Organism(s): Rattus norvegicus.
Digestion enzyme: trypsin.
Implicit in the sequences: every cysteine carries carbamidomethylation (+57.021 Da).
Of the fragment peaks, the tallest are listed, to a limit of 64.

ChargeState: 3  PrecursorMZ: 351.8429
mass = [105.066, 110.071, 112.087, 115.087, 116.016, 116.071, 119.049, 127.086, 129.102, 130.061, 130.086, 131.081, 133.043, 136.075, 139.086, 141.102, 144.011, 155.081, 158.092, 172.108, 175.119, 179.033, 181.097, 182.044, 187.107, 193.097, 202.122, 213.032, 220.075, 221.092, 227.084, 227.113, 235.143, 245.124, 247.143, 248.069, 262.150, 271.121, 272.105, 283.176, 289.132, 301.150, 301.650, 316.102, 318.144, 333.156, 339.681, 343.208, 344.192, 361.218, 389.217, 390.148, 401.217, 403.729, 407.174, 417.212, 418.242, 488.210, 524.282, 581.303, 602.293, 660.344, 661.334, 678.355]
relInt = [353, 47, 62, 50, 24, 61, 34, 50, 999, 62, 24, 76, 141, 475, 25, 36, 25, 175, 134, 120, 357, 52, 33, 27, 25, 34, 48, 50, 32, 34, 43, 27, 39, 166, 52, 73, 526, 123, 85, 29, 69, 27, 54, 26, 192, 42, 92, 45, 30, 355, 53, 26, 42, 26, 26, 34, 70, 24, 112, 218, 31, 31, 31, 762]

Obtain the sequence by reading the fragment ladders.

The precursor ion at m/z 351.8429 carries charge 3+, so its neutral mass is 1052.507 Da.

The y series is read from the C-terminus and starts from water plus a proton (19.018):
y1 175.119: +156.101 = R
y2 262.150: +87.031 = S
y3 361.218: +99.068 = V
y4 524.282: +163.064 = Y
y5 581.303: +57.021 = G
y6 678.355: +97.052 = P
How far from the last y ion to MH+? 375.16 = an unresolved gap

The steps fix {375.16}PGYVSR, where a mass stands for residues that they leave open.

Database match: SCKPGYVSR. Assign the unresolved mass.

375.16 = SC[Carbamidomethyl]K (calculated 375.158)
Total: 1052.507 Da calculated, 1052.507 Da from the precursor.

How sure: 99%
Assigned peaks: 112.087 Imm-R-17 | 127.086 int. PG-28 | 133.043 Imm-C(cam) | 136.075 Imm-Y | 155.081 int. PG | 158.092 y(1)-17 | 172.108 y(3)-18^2 | 175.119 y(1) | 187.107 int. VS | 193.097 int. GY-28 | 220.075 a(2) | 221.092 int. GY | 245.124 y(2)-17 | 248.069 b(2) | 262.150 y(2) | 283.176 int. KPG | 289.132 int. CK | 318.144 int. PGY | 339.681 y(6)^2 | 343.208 y(3)-18 | 344.192 y(3)-17 | 361.218 y(3) | 403.729 y(7)^2 | 417.212 int. PGYV | 524.282 y(4) | 581.303 y(5) | 660.344 y(6)-18 | 661.334 y(6)-17 | 678.355 y(6)